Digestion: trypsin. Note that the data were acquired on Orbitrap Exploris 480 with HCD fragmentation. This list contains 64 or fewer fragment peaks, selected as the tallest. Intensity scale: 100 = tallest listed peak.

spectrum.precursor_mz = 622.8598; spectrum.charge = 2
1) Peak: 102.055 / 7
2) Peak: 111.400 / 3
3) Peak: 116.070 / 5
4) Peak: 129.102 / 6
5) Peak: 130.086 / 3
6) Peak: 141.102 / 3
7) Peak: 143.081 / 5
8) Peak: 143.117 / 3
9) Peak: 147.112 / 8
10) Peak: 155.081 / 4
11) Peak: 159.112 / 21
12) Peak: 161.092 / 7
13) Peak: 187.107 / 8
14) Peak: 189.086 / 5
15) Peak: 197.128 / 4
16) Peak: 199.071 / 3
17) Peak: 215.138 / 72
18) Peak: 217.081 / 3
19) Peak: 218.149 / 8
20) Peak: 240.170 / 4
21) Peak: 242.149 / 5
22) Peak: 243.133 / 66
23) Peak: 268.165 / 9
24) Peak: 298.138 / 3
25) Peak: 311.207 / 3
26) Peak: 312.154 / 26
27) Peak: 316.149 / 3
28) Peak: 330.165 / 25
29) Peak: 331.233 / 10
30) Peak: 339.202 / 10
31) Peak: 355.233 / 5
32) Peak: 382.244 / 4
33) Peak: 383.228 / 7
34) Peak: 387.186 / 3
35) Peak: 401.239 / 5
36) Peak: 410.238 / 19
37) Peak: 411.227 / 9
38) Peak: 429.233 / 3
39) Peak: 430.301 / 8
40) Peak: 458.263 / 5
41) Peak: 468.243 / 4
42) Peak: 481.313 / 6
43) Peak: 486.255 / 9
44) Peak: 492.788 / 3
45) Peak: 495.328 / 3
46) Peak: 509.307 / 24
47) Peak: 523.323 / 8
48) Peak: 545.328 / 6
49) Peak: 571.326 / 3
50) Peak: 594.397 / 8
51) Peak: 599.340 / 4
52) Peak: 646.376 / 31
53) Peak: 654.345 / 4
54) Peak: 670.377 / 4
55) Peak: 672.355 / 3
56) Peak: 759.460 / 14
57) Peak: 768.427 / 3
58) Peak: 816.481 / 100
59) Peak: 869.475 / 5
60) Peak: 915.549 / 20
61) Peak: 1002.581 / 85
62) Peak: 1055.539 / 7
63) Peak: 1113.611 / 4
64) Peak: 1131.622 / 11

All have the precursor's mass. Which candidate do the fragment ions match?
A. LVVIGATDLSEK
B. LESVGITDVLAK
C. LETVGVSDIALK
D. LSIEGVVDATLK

B, i.e. LESVGITDVLAK. Series b and y, matched ions: 2 for A, 16 for B, 7 for C and 4 for D.

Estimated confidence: very strong, 99%
Assignments:
y8	816.481
y10	1002.581
a2	215.138
b2	243.133
y6	646.376
b3-H2O	312.154
b3	330.165
internal-SV-CO	159.112
y9	915.549
y7	759.460
y11	1131.622
y3	331.233
b4-H2O	411.227
b5	486.255
y2	218.149
y1	147.112
y4	430.301
internal-SV	187.107
imm E	102.055
y1-H2O	129.102
y5	545.328
internal-ES-CO	189.086
a5	458.263
a4	401.239
b6	599.340
y11-H2O	1113.611
b5-H2O	468.243
internal-ESV	316.149
b4	429.233
internal-ES	217.081
internal-GITD	387.186
y1-NH3	130.086
internal-ES-H2O	199.071
internal-ESV-H2O	298.138
y10-H2O²⁺	492.788